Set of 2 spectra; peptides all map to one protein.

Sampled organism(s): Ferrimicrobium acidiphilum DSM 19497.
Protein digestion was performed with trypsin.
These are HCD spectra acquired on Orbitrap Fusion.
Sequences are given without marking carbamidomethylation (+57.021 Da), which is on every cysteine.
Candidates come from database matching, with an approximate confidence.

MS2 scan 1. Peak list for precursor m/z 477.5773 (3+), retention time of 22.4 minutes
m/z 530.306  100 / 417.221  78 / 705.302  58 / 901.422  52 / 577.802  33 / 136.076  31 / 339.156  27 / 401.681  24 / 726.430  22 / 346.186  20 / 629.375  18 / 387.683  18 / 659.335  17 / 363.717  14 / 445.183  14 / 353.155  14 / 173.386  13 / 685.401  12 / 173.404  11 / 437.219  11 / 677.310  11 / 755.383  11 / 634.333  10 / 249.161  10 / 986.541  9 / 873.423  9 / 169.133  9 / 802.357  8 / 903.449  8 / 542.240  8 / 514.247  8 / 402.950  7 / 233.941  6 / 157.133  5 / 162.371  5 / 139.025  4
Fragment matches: 136.076 -> immonium Y; 346.186 -> y3; 353.155 -> b6++; 363.717 -> y7++; 401.681 -> b7++; 417.221 -> y4; 445.183 -> b4; 530.306 -> y5; 542.240 -> b5; 629.375 -> y6; 634.333 -> y12++; 677.310 -> a6; 705.302 -> b6; 726.430 -> y7; 802.357 -> b7; 901.422 -> b8; 986.541 -> y9
Leading candidate: YGSHPYPVIANGR, probability 99%

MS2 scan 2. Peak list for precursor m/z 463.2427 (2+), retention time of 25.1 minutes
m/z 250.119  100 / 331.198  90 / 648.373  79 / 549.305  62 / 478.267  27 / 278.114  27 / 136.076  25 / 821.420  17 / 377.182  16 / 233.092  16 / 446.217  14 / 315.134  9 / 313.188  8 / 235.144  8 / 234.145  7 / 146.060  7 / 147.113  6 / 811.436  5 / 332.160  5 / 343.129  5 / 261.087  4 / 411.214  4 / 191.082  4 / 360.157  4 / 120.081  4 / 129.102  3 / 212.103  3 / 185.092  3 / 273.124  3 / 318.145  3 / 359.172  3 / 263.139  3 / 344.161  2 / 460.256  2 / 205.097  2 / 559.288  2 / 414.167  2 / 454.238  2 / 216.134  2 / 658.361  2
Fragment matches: 120.081 -> immonium F; 129.102 -> y1-H2O; 136.076 -> immonium Y; 147.113 -> y1; 185.092 -> internal-PS; 216.134 -> y2-H2O; 234.145 -> y2; 235.144 -> internal-YV-CO; 250.119 -> a2; 261.087 -> b2-NH3; 263.139 -> internal-YV; 278.114 -> b2; 313.188 -> y3-H2O; 331.198 -> y3; 332.160 -> internal-FPS; 359.172 -> b3-H2O; 360.157 -> b3-NH3; 377.182 -> b3; 454.238 -> parent-H2O++; 460.256 -> y4-H2O; 478.267 -> y4; 549.305 -> y5; 648.373 -> y6; 811.436 -> y7
Leading candidate: NYVAFPSK, probability 99%

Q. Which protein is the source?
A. Uncharacterized protein (FEAC_18960, A0A0D8FVY4).

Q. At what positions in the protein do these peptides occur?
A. NYVAFPSK (143-150), YGSHPYPVIANGR (563-575).

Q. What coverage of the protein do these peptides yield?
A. 21/954 residues (2%).